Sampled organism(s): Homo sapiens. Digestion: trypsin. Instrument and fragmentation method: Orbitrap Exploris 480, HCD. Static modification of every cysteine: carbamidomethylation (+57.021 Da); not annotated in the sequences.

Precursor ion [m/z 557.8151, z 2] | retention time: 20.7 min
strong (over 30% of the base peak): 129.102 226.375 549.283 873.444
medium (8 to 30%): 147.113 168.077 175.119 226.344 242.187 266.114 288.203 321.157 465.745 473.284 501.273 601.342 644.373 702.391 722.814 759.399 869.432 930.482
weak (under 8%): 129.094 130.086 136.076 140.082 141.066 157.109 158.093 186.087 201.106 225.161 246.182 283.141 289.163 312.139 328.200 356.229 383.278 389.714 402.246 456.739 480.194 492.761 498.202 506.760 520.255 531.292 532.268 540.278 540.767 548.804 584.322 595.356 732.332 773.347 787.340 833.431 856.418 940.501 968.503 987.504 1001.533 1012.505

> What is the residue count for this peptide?
The peptide is 9 residues long.

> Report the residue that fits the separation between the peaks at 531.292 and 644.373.
Taking the difference yields 113.081, in agreement with leucine or isoleucine (L/I), residue mass 113.084.

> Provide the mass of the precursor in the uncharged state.
It is 1113.616 Da, since (m/z − 1.00728) × 2 gives that value.

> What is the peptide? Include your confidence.
LKNDLNELR, 99%

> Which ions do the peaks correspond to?
873.444 -> y7 | 501.273 -> y8++ | 759.399 -> y6 | 644.373 -> y5 | 288.203 -> y2 | 175.119 -> y1 | 242.187 -> b2 | 856.418 -> y7-NH3 | 531.292 -> y4 | 492.761 -> y8-NH3++ | 548.804 -> precursor-H2O++ | 158.093 -> y1-NH3 | 1001.533 -> y8 | 356.229 -> b3 | 157.109 -> y1-H2O | 225.161 -> b2-NH3

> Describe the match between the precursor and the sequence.
The m/z calculates to 557.8144, so the error is +1.3 ppm.